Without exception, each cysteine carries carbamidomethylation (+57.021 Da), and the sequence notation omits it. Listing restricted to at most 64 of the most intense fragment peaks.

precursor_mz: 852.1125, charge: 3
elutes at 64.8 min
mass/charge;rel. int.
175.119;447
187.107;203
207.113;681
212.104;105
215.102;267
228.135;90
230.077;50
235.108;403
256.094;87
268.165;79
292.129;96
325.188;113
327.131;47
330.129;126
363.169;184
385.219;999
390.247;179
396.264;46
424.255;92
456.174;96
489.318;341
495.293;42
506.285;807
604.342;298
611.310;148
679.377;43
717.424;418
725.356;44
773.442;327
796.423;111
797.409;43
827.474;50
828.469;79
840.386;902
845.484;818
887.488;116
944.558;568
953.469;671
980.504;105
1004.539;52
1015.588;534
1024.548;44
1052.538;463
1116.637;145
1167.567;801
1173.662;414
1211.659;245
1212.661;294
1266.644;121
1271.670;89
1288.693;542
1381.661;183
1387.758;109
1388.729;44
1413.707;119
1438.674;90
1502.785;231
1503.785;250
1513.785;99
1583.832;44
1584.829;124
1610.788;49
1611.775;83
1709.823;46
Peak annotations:
175.119 y1
390.247 y3
489.318 y4
604.342 y5
717.424 y6
845.484 y7
944.558 y8
1015.588 y9
1116.637 y10
1173.662 y11
1288.693 y12
1387.758 y13
1502.785 y14
385.219 b3
611.310 b5
725.356 b6
840.386 b7
953.469 b8
1052.538 b9
1167.567 b10
1266.644 b11
1381.661 b12
1438.674 b13
1709.823 b16
827.474 y7-H2O
1271.670 y12-NH3
1583.832 y15-H2O
1584.829 y15-NH3
1024.548 a9
187.107 int VS
215.102 int VD
228.135 int VQ
230.077 int ND
330.129 int DVD
456.174 int DPEN
1503.785 y14 M+1
Assignment: RIDPENDLVDVDGTAVQLDVSKR
Probability correct: 99%
Mods: none
Molecular formula: C107H180N32O40
Monoisotopic mass: 2553.3035 Da
Intensity explained: 70%
Apparently also in the isolation window: AYQPSPGLGVAVSDPVQNPGLPPHR/3 at m/z 851.78, with b2 235.108, b3 363.169, y4 506.285, y7 773.442, y8 887.488, y11 1211.659

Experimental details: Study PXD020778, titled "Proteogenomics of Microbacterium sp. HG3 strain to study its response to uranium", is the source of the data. The sample was sourced from Microbacterium sp. The sample: strain: HG3. The protease used was trypsin. Measurements were performed with Q Exactive HF as the instrument.